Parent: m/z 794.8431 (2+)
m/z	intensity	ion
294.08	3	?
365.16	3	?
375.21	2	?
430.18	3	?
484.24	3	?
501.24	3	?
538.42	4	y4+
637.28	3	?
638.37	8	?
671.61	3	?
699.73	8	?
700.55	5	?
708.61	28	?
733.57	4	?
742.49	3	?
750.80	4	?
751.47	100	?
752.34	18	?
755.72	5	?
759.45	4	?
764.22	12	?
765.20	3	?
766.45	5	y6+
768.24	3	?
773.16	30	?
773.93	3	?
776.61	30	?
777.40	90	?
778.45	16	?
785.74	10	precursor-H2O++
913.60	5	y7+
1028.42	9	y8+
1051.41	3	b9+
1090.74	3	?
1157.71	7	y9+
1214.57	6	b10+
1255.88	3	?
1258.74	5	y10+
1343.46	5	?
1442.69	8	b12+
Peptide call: [Carbamyl]-EGTTEDFNNYEVK (leaning, 80%)
Measured neutral mass: 1587.672 Da

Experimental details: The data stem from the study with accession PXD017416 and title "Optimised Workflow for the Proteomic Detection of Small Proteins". Species sampled: Bacillus subtilis subsp. subtilis str. 168. Sample conditions: strain: 168 trp+; material: cells; extract: Lys-C digest; method: LTQ Orbitrap Elite, CID. MS2 fragmentation method: CID. Fragments were measured at unit resolution, so match them within 0.5 m/z.